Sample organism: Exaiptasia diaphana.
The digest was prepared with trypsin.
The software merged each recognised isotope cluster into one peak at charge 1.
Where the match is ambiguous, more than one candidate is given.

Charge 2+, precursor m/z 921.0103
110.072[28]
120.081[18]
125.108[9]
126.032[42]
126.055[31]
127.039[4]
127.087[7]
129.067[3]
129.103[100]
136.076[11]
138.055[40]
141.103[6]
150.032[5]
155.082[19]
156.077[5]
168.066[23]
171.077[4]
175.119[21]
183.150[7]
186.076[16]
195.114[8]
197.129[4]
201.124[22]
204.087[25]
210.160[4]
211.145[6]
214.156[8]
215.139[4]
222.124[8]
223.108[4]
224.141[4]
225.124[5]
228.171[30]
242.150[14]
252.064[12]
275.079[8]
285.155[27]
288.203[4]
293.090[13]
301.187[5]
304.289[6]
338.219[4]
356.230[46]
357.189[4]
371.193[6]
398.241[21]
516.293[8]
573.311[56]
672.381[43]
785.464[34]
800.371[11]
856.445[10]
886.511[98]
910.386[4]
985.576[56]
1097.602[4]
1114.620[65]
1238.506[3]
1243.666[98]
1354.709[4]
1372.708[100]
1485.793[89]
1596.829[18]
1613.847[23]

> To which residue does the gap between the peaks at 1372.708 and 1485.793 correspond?
The gap comes to 113.085. The residue that fits is leucine or isoleucine (L/I), residue mass 113.084.

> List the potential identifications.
{"VKQLEEEVTLVGNNLR": "99%"}

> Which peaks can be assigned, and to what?
ion	m/z
y1+ +R	175.119
y2+ +L	288.203
y4+ +NN	516.293
y5+ +G	573.311
y6+ +V	672.381
y7+ +L	785.464
y8+ +T	886.511
y9+ +V	985.576
y10+ +E	1114.620
y11+ +E	1243.666
y12+ +E	1372.708
y13+ +L	1485.793
y14+ +Q	1613.847
b2+ +VK	228.171
b3+ +Q	356.230
b7+	856.445
y10-NH3+	1097.602
y12-H2O+	1354.709
y14-NH3+	1596.829
b2-H2O+	210.160
b2-NH3+	211.145
b3-H2O+	338.219
int. TL-H2O	197.129
int. VT	201.124
int. QL-CO	214.156
int. TL	215.139
int. QL	242.150
int. QLE	371.193

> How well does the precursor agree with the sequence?
From the calculated m/z, 921.0100, an error of +0.3 ppm follows.

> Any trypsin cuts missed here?
The sequence shows 1: after K2.

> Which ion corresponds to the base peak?
The peak at m/z 1372.708 comes from y12+, that is, the last 12 residues (EEEVTLVGNNLR), charge 1+.

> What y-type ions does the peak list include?
y1, y2, y4, y5, y6, y7, y8, y9, y10, y11, y12, y13 and y14.